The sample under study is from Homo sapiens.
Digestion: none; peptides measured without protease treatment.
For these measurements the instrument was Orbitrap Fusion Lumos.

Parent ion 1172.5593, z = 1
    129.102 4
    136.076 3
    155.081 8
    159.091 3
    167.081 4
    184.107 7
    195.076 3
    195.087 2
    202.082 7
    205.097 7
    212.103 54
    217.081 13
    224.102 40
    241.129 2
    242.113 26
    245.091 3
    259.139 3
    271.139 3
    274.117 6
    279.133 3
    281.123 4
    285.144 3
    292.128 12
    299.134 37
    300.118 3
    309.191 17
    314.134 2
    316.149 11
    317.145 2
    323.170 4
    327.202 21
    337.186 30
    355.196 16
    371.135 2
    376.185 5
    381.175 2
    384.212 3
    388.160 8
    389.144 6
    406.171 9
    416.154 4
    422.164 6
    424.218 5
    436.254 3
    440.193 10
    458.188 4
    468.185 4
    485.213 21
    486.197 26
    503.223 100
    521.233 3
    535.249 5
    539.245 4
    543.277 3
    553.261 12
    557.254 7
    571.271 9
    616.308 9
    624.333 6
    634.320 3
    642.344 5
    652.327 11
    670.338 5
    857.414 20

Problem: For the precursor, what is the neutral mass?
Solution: The value is 1171.552 Da, the product of (m/z − 1.00728) and 1.

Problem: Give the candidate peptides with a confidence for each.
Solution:
#1 SEVPGSIPNSW 99%

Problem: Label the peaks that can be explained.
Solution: 503.223 -> y4, 224.102 -> PGS-H2O internal, 299.134 -> PNS internal, 242.113 -> PGS internal, 485.213 -> y4-H2O, 857.414 -> y8, 355.196 -> PGSI internal, 217.081 -> b2, 292.128 -> y2, 652.327 -> b7-H2O, 316.149 -> b3, 616.308 -> y5, 406.171 -> y3, 388.160 -> y3-H2O, 205.097 -> y1, 557.254 -> b6, 274.117 -> y2-H2O, 642.344 -> a7, 670.338 -> b7, 281.123 -> PNS-H2O internal, 539.245 -> b6-H2O, 159.091 -> Imm-W

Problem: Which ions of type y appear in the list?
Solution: y1, y2, y3, y4, y5 and y8.

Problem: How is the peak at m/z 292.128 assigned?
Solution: m/z 292.128 is y2: the last 2 residues (SW), charge 1+.